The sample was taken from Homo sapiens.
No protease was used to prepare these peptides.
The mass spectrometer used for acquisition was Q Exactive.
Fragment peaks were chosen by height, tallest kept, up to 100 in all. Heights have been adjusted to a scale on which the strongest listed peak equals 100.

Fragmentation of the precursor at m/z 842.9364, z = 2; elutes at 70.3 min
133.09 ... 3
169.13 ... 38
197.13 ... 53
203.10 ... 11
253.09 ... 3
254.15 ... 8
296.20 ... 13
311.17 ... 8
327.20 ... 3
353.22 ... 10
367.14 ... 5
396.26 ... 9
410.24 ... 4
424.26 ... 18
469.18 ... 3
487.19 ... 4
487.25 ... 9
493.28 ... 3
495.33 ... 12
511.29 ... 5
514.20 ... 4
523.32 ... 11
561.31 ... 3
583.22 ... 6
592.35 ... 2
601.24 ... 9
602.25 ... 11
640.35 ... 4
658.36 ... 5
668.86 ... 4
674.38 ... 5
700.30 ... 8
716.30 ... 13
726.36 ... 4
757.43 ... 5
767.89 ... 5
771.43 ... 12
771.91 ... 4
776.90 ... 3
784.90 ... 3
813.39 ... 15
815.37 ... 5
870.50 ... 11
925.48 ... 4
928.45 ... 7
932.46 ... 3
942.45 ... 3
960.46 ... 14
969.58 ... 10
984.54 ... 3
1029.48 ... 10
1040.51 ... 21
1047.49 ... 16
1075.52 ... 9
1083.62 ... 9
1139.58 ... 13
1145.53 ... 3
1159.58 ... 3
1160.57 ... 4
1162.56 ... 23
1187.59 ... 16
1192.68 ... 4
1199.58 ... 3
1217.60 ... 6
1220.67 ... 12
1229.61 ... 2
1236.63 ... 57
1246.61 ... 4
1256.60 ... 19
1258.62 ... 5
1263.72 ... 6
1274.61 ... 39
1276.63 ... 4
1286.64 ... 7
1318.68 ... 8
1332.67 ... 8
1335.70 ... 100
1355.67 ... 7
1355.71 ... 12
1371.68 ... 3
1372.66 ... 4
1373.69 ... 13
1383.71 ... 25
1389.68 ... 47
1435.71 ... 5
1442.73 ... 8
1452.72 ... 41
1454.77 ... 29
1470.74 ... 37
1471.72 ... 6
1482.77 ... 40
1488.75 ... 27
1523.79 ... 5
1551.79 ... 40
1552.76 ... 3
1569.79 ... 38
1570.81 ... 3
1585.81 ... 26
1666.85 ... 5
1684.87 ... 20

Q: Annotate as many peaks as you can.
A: 169.13: a2, 197.13: b2, 203.10: y2, 253.09: int(HD), 254.15: int(PVG), 296.20: b3, 311.17: int(PVGG), 327.20: int(LVN), 353.22: b4, 367.14: int(NHD), 410.24: b5, 424.26: int(PVGGL), 487.19: int(HDFS), 495.33: a6, 511.29: int(PVGGLS), 514.20: int(NHDF), 523.32: b6, 592.35: b7-H2O, 602.25: y5, 716.30: y6, 757.43: b8, 776.90: b15-NH3++, 784.90: y15-NH3++, 815.37: y7, 870.50: b9, 928.45: y8, 969.58: b10, 1075.52: y9, 1083.62: b11, 1145.53: y10-NH3, 1162.56: y10, 1192.68: a12, 1220.67: b12, 1258.62: y11-NH3, 1318.68: b13-NH3, 1332.67: y12, 1335.70: b13, 1371.68: y13-H2O, 1372.66: y13-NH3, 1389.68: y13, 1454.77: a14, 1470.74: y14-H2O, 1471.72: y14-NH3, 1482.77: b14, 1488.75: y14, 1551.79: b15-H2O, 1552.76: b15-NH3, 1569.79: b15, 1585.81: y15, 1684.87: prec

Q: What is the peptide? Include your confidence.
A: VPVGGLSFLVNHDFSP
Reliability: high, 99%

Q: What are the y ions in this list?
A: y2, y5, y6, y7, y8, y9, y10, y12, y13, y14 and y15.